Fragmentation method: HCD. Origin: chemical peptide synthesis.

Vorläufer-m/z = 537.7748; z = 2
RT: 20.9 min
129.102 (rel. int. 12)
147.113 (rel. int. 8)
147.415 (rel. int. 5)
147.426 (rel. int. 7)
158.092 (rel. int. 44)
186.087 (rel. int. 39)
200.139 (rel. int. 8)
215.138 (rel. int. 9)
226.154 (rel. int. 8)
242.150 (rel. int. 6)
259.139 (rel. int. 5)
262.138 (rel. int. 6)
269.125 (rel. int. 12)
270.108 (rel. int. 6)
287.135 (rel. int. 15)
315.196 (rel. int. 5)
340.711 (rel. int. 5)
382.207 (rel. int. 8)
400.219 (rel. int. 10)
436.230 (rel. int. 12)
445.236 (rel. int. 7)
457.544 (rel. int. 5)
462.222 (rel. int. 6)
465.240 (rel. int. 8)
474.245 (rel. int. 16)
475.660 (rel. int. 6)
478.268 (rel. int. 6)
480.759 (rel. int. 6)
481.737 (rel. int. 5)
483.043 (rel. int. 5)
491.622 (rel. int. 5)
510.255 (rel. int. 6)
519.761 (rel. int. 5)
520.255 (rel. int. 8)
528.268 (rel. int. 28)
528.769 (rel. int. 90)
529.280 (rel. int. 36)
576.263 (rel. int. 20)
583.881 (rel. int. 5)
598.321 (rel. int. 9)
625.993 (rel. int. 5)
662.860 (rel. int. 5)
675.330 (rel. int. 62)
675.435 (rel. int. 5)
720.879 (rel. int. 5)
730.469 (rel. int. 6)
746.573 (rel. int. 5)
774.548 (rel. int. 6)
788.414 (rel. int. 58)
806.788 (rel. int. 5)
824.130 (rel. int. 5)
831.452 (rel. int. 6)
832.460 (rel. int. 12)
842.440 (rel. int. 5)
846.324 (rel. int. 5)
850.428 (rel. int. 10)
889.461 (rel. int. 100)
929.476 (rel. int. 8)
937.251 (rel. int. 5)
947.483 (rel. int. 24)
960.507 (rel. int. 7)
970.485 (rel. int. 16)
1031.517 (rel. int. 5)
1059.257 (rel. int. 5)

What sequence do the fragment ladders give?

The 2+ precursor at m/z 537.7748 corresponds to a neutral mass of 1073.535 Da.

y ions: C-terminus first, starting mass water plus a proton (19.018):
y1 147.113: +128.095 = K
y2 262.138: +115.025 = D
y4 462.222: +200.084 = a gap (could be A + E, in either order)
y5 576.263: +114.041 = N
y6 675.330: +99.067 = V
y7 788.414: +113.084 = L/I
y8 889.461: +101.047 = T
y9 960.507: +71.046 = A
The whole peptide (MH+) lies 114.04 above the last y ion, matching N

Here is the b series, read from the N-terminus and starting from a proton (1.007):
b2 186.087: +185.080 = a gap (could be A + N, or G + Q, in either order)
b3 287.135: +101.048 = T
b4 400.219: +113.084 = L/I

The steps fix NATLVN[200.084]DK, where a mass stands for residues that they leave open. Each L may be isoleucine.

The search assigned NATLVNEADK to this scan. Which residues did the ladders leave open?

The gap of 200.084 is EA, calculated 200.080.
Total: 1073.535 Da calculated, 1073.535 Da from the precursor.

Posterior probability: 99%
Peaks accounted for: y1-H2O+ 129.102, y1+ 147.113, a2+ 158.092, b2+ 186.087, int(TL) 215.138, a3+ 259.139, y2+ 262.138, b3-H2O+ 269.125, b3-NH3+ 270.108, b3+ 287.135, b4-H2O+ 382.207, b4+ 400.219, y8-H2O++ 436.230, y8++ 445.236, y4+ 462.222, y9++ 480.759, prec-H2O++ 528.769, y5+ 576.263, y6+ 675.330, y7+ 788.414, y8+ 889.461, y9+ 960.507